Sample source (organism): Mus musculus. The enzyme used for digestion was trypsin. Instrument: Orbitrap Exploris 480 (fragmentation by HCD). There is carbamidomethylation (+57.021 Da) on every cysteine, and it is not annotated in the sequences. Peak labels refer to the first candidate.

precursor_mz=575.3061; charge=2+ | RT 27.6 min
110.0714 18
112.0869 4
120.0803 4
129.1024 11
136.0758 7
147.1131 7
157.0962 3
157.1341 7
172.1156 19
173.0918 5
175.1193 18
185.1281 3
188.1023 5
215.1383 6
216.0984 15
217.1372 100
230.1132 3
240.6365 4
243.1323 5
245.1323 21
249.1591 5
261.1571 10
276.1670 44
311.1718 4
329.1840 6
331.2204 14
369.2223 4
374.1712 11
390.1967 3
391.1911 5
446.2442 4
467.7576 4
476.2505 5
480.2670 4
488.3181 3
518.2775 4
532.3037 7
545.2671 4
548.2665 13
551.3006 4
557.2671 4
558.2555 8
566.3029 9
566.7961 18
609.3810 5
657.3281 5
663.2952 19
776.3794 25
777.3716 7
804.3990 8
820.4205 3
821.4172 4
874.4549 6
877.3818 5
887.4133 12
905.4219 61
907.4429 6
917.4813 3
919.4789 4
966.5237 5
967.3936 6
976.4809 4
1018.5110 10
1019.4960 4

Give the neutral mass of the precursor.
Taking the proton mass 1.00728 off the m/z and then multiplying by 2 gives 1148.598 Da.

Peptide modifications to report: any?
No, there is none to report.

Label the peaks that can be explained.
| m/z | ion |
|---|---|
| 112.0869 | R-NH3 immonium |
| 120.0803 | F immonium |
| 175.1193 | y1 |
| 188.1023 | a2 |
| 216.0984 | b2 |
| 311.1718 | b3-H2O |
| 329.1840 | b3 |
| 331.2204 | y2 |
| 446.2442 | y3 |
| 467.7576 | y7++ |
| 476.2505 | b4 |
| 518.2775 | y8++ |
| 566.3029 | prec-H2O++ |
| 566.7961 | prec-NH3++ |
| 657.3281 | y5-NH3 |
| 804.3990 | y6-NH3 |
| 821.4172 | y6 |
| 917.4813 | y7-NH3 |

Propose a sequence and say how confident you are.
NTLFIDDRR - 99%

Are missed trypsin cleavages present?
1, on the C-terminal side of R8.

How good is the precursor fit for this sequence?
The theoretical m/z is 575.3042, which gives an error of +3.3 ppm.

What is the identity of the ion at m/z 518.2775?
m/z 518.2775 is assigned as y8++, that is, the last 8 residues (TLFIDDRR), charge 2+.